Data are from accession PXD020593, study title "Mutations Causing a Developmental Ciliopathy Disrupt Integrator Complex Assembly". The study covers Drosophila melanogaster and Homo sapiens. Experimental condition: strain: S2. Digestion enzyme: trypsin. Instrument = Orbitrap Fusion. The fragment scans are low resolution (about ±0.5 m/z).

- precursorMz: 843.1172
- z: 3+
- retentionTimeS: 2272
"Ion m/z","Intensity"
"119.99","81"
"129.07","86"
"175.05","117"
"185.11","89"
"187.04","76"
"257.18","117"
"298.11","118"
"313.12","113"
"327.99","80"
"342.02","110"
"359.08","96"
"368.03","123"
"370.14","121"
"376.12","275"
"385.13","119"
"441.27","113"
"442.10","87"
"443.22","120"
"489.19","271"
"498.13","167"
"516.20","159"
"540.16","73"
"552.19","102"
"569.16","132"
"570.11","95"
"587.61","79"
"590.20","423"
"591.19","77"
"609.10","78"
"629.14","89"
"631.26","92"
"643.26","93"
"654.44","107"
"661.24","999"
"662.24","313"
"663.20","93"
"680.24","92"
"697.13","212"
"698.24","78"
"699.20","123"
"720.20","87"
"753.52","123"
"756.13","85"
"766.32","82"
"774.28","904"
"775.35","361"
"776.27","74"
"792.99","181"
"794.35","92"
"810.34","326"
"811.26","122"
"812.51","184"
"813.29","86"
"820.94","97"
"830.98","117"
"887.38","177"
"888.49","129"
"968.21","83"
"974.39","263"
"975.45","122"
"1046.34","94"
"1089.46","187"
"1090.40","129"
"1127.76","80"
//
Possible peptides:
1. ALQQQQIGTLEDLDSLIATINSR (99%)
Modifications: none; Molecular formula: C107H183N31O39; Monoisotopic mass: 2526.3289 Da; Explained intensity: 65%; Backbone bonds with an ion: 16 of 22; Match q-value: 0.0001; Protein match: Actin-related protein 5 (Arp5, Q9VEC3); Protein's organism: Drosophila melanogaster; Measured neutral mass: 2526.330 Da; Order taken from the database: A1-L2, T9-L13, N21-S22
Peak annotations:
175.05: y1
185.11: b2
313.12: b3
359.08: y3-NH3
376.12: y3
441.27: b4
489.19: y4
552.19: b5-NH3
569.16: b5
590.20: y5
591.19: y5 iso1
643.26: y6-H2O
654.44: b12-H2O 2+
661.24: y6
662.24: y6 iso1
680.24: b6-NH3
697.13: b6
698.24: b6 iso1
774.28: y7
775.35: y7 iso1
810.34: b7
811.26: b7 iso1
820.94: b15 2+
830.98: y15 2+
887.38: y8
888.49: y8 iso1
974.39: y9
975.45: y9 iso1
1089.46: y10
1090.40: y10 iso1